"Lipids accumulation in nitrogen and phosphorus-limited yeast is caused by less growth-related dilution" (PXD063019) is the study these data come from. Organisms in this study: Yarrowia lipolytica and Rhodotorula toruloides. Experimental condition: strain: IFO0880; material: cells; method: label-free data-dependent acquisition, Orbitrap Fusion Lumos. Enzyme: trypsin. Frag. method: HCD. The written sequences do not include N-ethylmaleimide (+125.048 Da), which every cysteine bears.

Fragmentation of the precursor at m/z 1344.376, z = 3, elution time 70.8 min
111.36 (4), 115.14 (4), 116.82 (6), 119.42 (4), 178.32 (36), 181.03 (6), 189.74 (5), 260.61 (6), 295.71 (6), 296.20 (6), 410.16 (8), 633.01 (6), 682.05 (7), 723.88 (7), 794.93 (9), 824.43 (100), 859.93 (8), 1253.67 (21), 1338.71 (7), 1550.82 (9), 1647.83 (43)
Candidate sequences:
* DAASTPIPAERPPSVVITQPVVSAPPAEPSLTQSQISHR (prob. 60%)
Ions assigned: 296.20 int(PVV); 794.93 b16++; 824.43 b9; 859.93 y16++; 1253.67 y11; 1338.71 precursor-NH3+++; 1550.82 y14; 1647.83 y15